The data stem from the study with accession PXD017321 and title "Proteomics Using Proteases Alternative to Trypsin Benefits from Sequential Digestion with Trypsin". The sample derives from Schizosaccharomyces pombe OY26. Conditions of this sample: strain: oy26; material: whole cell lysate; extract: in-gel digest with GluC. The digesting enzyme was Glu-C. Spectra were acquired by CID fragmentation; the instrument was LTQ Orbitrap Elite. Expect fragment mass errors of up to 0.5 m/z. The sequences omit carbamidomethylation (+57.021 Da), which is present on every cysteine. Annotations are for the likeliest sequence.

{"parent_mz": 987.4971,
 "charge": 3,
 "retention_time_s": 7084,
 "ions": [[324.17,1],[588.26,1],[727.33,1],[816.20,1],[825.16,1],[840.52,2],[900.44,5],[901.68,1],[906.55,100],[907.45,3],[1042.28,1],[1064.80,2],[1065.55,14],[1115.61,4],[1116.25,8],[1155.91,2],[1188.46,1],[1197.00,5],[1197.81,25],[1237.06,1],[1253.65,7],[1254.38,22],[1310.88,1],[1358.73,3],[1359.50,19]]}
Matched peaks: y5 at 727.33, y19++ at 1115.61, y20++ at 1197.00, y21++ at 1253.65, y23+++ or b23+++ at 906.55
Top candidate: MIPIIYTPTEGDAIKQFSDIYRYPE (good)
PTMs: none | Calculated monoisotopic mass: 2959.4677 Da | Mass error: +0.6 ppm | Bonds covered: 4 of 24 | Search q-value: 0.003 | Organism: Schizosaccharomyces pombe | Neutral mass: 2959.469 Da